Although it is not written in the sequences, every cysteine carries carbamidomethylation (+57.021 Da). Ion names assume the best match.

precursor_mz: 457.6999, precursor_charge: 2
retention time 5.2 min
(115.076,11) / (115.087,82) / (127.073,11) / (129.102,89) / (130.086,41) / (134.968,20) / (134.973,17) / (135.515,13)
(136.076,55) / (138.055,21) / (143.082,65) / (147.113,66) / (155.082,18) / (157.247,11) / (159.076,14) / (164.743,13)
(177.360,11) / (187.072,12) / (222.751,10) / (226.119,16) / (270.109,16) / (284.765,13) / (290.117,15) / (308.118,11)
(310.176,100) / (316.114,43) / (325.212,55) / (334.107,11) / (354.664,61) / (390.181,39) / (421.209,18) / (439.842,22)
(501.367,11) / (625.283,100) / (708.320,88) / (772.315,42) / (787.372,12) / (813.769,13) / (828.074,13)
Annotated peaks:
147.113 → y(1)
310.176 → y(2)
625.283 → y(5)
772.315 → y(6)
143.082 → b(2)
290.117 → b(3)
129.102 → y(1)-H2O
130.086 → y(1)-NH3
421.209 → y(3)-H2O
708.320 → y(6)-CH4SO
226.119 → b(3)-CH4SO
115.087 → a(2)
159.076 → int(GE-CO)
187.072 → int(GE)
316.114 → int(GEE)
334.107 → int(M(ox)GE)
136.076 → imm Y
Proposed sequence: AAM(ox)GEEYK
Assignment confidence: 0.99
Alternatives: n/a
PTMs: oxidation on M3; Calculated mass: 913.3851 Da; Mass error: +0.1 ppm; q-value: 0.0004; Protein's organism: Mus musculus; Neutral mass: 913.385 Da; Order taken from the database: G4-E6

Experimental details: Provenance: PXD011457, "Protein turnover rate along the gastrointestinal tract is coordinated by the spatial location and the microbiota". Sample species: Mus musculus. Experimental condition: fraction: SAX fraction pH 3. Proteins were subjected to digestion with trypsin. Peptide fragmentation: HCD.